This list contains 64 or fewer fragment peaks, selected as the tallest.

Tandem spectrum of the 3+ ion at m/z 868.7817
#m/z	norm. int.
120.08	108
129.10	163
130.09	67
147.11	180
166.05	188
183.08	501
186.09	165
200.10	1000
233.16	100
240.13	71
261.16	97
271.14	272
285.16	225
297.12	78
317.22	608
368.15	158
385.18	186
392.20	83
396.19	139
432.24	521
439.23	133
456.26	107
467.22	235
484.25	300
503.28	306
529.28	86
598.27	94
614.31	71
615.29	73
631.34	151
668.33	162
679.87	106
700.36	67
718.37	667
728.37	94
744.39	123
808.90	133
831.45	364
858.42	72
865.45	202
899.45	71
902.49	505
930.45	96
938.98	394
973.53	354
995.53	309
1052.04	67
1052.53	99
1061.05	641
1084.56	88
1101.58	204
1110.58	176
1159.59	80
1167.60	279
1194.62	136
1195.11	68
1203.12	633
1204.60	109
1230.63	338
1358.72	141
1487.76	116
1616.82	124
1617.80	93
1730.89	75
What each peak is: 147.11 y1; 317.22 y3; 432.24 y4; 503.28 y5; 631.34 y6; 718.37 y7; 831.45 y8; 902.49 y9; 973.53 y10; 1101.58 y11; 1230.63 y12; 1358.72 y13; 679.87 y13++; 1487.76 y14; 744.39 y14++; 1616.82 y15; 808.90 y15++; 865.45 y16++; 938.98 y17++; 995.53 y18++; 1061.05 y19++; 1110.58 y20++; 1167.60 y21++; 1203.12 y22++; 200.10 b2; 271.14 b3; 385.18 b4; 484.25 b5; 615.29 b6; 728.37 b7; 129.10 y1-H2O; 130.09 y1-NH3; 614.31 y6-NH3; 700.36 y7-H2O; 1084.56 y11-NH3; 1052.04 y19-H2O++; 1052.53 y19-NH3++; 183.08 b2-NH3; 368.15 b4-NH3; 467.22 b5-NH3; 598.27 b6-NH3; 858.42 b8-NH3; 456.26 a5; 186.09 internal-AN; 233.16 internal-LF-CO; 261.16 internal-LF; 285.16 internal-ANV; 392.20 internal-MLF; 120.08 Imm-F
What it could be:
1) AQANVMLFLEEKEQAALSQAN(deam)GIK - 99%
PTMs: deamidation on N21
Molecular formula: C113H186N30O38S
Monoisotopic mass: 2603.3265 Da
Matched intensity: 88%
Residues whose order the peaks leave open: A1-Q2, G22-I23

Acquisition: Sample species: Homo sapiens. The sample was digested using trypsin. Fragmentation | HCD.